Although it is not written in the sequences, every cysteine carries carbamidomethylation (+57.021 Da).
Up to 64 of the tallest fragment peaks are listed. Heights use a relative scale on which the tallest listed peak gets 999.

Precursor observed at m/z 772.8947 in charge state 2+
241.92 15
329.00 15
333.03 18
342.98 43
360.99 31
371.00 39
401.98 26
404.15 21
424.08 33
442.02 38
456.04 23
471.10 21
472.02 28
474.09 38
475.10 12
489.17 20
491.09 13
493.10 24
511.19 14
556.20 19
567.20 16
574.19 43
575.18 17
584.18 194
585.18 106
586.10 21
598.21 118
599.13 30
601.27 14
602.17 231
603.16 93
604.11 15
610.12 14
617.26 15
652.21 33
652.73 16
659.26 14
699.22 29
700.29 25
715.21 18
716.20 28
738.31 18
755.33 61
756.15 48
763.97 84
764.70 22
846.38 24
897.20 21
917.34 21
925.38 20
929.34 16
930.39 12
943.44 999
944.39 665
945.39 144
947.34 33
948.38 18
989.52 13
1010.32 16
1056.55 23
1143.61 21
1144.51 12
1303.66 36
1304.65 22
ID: LQCSIPFTPATGPR
Conf.: very strong
Mods: only the fixed ones
Calculated mass: 1543.7817 Da
Mass error: -4.4 ppm
Backbone bonds with an ion: 6 of 13
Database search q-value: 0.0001
Neutral mass: 1543.775 Da
Order not fixed by the main ion series: P6-T8, P9-R14
Ions assigned:
598.21,y6
943.44,y9
1056.55,y10
1143.61,y11
1303.66,y12
652.21,y12(2+)
716.20,y13(2+)
401.98,b3
602.17,b5
947.34,b8
471.10,b4-H2O
472.02,b4-NH3
584.18,b5-H2O
574.19,a5
763.97,parent-H2O(2+)
599.13,y6+i
603.16,b5+i
944.39,y9+i
948.38,b8+i
1144.51,y11+i
1304.65,y12+i

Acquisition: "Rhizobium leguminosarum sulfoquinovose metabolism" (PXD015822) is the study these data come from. The sample material stems from Rhizobium cf. leguminosarum. The sample: material: whole cell lysate; treatment: sulfoquinovose. The digesting enzyme was trypsin. Acquired on LTQ Orbitrap Elite with CID. Fragments were measured at unit resolution, so match them within 0.5 m/z.